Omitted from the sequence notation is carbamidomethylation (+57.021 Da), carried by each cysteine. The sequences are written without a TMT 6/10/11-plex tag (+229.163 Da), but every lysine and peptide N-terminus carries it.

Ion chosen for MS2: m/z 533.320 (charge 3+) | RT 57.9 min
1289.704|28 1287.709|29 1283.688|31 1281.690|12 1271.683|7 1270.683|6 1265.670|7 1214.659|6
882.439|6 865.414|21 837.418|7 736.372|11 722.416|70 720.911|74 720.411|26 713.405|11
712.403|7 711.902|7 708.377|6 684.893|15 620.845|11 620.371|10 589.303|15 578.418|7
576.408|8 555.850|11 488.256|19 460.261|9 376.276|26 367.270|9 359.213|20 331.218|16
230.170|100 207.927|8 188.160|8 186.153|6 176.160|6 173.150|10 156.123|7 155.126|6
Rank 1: EETFEKK (prob. 0.99)
Mods: only the fixed ones; Monoisotopic mass: 1596.9332 Da; Bonds covered: 6 of 6; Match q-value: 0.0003; Protein: Myomesin-1 (Myom1, Q62234); Protein's organism: Mus musculus; Precursor neutral mass: 1596.938 Da
Peak labels: 376.276 [y1 +K]; 367.270 [y2++ +K]; 555.850 [y5++ +TFE]; 620.371 [y6++ +E]; 359.213 [b1 +E]; 488.256 [b2 +E]; 589.303 [b3 +T]; 736.372 [b4 +F]; 865.414 [b5 +E]; 331.218 [a1]; 460.261 [a2]; 708.377 [a4]; 837.418 [a5]; 230.170 [cleaved tag]

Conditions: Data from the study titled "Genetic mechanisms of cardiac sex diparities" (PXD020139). Sampled organism(s): Mus musculus. The sample: material: heart; mixed conditions: sexes and strains or genotypes in one TMT set; fraction: 3. Peptides were produced with trypsin as the protease. The instrument was Q Exactive HF, and the fragmentation method was HCD.